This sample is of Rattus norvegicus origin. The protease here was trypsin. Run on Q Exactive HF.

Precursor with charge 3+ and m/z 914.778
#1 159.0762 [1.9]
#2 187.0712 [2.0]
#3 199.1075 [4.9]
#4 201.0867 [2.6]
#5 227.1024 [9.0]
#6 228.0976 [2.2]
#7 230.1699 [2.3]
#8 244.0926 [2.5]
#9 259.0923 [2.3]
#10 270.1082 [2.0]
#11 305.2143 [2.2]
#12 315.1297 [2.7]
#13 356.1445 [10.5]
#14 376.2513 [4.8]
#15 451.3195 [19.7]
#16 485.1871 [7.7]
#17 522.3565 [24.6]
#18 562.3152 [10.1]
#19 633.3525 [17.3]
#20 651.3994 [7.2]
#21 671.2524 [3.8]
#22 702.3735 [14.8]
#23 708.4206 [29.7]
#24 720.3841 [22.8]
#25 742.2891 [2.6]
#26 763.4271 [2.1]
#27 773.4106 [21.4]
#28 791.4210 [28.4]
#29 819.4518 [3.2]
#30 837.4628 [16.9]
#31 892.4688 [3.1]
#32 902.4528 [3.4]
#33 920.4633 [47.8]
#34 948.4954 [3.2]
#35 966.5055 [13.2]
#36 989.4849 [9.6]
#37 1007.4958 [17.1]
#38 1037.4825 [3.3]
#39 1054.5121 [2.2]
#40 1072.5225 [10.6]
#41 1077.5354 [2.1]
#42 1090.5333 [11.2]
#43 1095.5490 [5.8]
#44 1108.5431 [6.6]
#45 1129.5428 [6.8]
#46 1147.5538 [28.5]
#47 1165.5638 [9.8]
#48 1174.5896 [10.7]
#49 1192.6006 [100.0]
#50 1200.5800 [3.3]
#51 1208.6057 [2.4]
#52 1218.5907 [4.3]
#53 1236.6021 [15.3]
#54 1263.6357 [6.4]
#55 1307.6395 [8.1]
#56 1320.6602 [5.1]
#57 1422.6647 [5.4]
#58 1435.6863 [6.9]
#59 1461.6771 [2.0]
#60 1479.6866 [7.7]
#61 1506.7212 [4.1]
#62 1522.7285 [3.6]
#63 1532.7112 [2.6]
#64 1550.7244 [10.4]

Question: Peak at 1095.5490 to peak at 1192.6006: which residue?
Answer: The gap is 97.0516, which matches proline (P), residue mass 97.0528.

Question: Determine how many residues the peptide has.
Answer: 23 residues in total.

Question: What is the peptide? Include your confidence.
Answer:
#1 [TMTpro]-AGEASAESTGAADGAPQ[Deamidated]EEGEAK[TMTpro] - 99%

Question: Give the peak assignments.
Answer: 1192.6006 (y_8), 920.4633 (b_7), 708.4206 (y_4), 1147.5538 (b_10-H2O), 791.4210 (b_6), 522.3565 (y_2), 720.3841 (b_5), 773.4106 (b_6-H2O), 451.3195 (y_1), 633.3525 (b_4), 1007.4958 (b_8), 837.4628 (y_5), 1236.6021 (b_11), 702.3735 (b_5-H2O), 966.5055 (y_6), 1090.5333 (b_9-H2O), 1174.5896 (y_8-H2O), 356.1445 (internal PQ[Deamidated]E), 1550.7244 (b_15), 562.3152 (b_3), 1165.5638 (b_10), 989.4849 (b_8-H2O), 227.1024 (internal PQ[Deamidated]), 1307.6395 (b_12), 485.1871 (internal PQ[Deamidated]EE), 1479.6866 (b_14), 651.3994 (y_3), 1435.6863 (y_11), 1108.5431 (b_9), 1263.6357 (y_9), 1095.5490 (y_7), 1422.6647 (b_13), 1320.6602 (y_10), 199.1075 (internal PQ[Deamidated]-CO), 376.2513 (b_1), 1218.5907 (b_11-H2O), 1506.7212 (y_12), 671.2524 (internal PQ[Deamidated]EEGE), 1522.7285 (a_15), 902.4528 (b_7-H2O), 948.4954 (y_6-H2O), 819.4518 (y_5-H2O), 892.4688 (a_7), 315.1297 (internal GAAD), 1532.7112 (b_15-H2O), 201.0867 (internal EA), 244.0926 (internal ADG), 1208.6057 (a_11), 259.0923 (internal Q[Deamidated]E), 305.2143 (cleaved tag), 1077.5354 (y_7-H2O), 763.4271 (a_6), 187.0712 (internal GE), 1461.6771 (b_14-H2O), 159.0762 (internal AS)

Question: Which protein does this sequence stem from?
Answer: Brain acid soluble protein 1 (Basp1, Q05175), residues 123 to 145.

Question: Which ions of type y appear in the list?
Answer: y1, y2, y3, y4, y5, y6, y7, y8, y9, y10, y11 and y12.